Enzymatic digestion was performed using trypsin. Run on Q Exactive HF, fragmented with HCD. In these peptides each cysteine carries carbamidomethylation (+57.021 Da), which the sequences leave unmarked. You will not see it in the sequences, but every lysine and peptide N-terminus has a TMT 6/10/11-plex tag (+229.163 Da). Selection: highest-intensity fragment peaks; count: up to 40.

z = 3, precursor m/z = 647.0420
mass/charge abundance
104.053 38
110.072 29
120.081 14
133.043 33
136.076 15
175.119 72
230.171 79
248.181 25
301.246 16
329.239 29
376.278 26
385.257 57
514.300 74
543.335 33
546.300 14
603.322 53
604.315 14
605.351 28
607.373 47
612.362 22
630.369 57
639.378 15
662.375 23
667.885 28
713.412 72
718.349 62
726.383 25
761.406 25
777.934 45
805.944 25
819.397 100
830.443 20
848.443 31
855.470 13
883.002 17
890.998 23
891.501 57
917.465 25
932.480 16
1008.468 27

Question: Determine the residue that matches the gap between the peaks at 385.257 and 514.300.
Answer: Difference 129.043, in line with glutamate (E) (residue mass 129.043).

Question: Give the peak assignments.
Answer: 120.081 [imm. F]; 175.119 [y1]; 230.171 [tag ion]; 301.246 [a1]; 329.239 [b1]; 385.257 [y3]; 514.300 [y4]; 605.351 [b3]; 607.373 [b7^2]; 630.369 [y9-18^2]; 639.378 [y9^2]; 662.375 [b4]; 667.885 [y10^2]; 713.412 [b9^2]; 726.383 [y6]; 777.934 [b10^2]; 805.944 [y12^2]; 883.002 [b12^2]

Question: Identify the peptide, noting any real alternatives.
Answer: VFEGPPKPDEPLR (confidence 99%)

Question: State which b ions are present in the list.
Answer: b1, b3, b4, b7, b9, b10 and b12.

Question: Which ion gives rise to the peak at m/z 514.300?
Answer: That peak, m/z 514.300, is y4: the last 4 residues (EPLR), charge 1+.

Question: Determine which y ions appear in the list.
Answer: y1, y3, y4, y6, y9, y10 and y12.

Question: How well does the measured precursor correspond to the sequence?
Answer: Theory gives m/z 647.0400; the error is then +3.2 ppm.